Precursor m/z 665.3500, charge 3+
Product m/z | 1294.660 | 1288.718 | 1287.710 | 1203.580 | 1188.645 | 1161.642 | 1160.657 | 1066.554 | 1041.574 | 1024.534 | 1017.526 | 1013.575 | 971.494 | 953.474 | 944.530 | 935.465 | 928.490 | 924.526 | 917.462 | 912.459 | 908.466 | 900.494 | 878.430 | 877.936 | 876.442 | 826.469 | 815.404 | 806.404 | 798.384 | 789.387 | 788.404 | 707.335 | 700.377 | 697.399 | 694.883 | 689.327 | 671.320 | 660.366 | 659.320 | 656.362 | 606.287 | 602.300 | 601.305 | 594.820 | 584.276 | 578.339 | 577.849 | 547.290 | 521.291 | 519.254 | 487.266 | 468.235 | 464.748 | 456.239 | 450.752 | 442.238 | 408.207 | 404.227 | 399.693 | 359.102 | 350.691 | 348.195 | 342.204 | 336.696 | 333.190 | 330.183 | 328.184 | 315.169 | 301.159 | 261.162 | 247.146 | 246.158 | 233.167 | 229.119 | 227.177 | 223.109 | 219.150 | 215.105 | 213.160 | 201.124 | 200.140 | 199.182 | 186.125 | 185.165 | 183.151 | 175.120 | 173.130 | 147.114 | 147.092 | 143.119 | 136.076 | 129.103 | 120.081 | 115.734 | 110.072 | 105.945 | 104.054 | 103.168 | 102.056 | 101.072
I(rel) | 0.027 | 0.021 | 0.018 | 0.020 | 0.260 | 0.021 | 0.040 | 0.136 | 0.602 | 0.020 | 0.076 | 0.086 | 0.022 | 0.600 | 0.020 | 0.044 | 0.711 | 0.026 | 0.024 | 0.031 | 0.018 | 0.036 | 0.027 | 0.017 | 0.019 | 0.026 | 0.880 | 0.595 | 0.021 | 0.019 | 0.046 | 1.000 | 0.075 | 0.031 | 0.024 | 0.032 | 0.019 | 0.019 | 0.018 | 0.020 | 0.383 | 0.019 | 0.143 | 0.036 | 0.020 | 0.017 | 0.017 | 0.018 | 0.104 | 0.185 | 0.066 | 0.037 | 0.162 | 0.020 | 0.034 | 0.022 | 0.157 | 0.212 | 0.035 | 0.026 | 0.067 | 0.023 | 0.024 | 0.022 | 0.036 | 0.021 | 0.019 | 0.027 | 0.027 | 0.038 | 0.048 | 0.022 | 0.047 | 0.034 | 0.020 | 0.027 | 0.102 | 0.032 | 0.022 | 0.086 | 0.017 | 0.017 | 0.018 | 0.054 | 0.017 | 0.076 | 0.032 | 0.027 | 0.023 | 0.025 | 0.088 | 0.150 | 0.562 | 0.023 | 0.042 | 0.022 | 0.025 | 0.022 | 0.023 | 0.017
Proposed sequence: RTTQNVDILFVTSDASAR
P(correct): 99%
Modified residues: none; Theoretical neutral mass: 1993.0229 Da; Precursor error: +2.7 ppm; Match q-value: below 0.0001; Measured neutral mass: 1993.028 Da
Interpreted peaks:
- 707.34: y7
- 815.40: b7
- 928.49: b8
- 1041.57: b9
- 953.47: y9
- 806.40: y8
- 120.08: imm F
- 606.29: y6
- 1188.65: b10
- 404.23: y4
- 519.25: y5
- 464.75: b8^2+
- 408.21: b7^2+
- 601.31: b5
- 1066.55: y10
- 521.29: b9^2+
- 219.15: internal FV-28
- 201.12: internal VT
- 1013.58: a9
- 175.12: y1
- 700.38: b6
- 350.69: b6^2+
- 487.27: b4
- 247.15: internal FV
- 233.17: internal LF-28
- 935.47: y9-18
- 261.16: internal LF
- 468.24: y9-18^2+
- 333.19: y3
- 900.49: a8
- 594.82: b10^2+
- 399.69: b7-17^2+
- 229.12: internal DI
- 173.13: internal VT-28
- 689.33: y7-18
- 215.11: internal VD
- 1294.66: y12
- 301.16: b5^2+
- 694.88: b12^2+
- 342.20: internal DIL
- 348.20: internal FVT
- 246.16: y2
- 1288.72: b11 M+1
- 798.38: b7-17
- 330.18: internal FVT-18
- 1161.64: y11-18
- 227.18: internal IL
- 584.28: b5-17
- 456.24: b8-17^2+
- 1287.71: b11
- 101.07: imm Q
- 199.18: internal IL-28

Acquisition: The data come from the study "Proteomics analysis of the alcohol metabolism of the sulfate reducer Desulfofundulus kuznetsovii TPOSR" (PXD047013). The sample was taken from Desulfofundulus sp. TPOSR. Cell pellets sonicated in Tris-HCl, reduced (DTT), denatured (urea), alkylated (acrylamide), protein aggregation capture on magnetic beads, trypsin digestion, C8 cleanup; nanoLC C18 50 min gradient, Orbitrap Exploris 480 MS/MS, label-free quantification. Proteins were digested with trypsin. Instrument: Orbitrap Exploris 480 (fragmentation by HCD).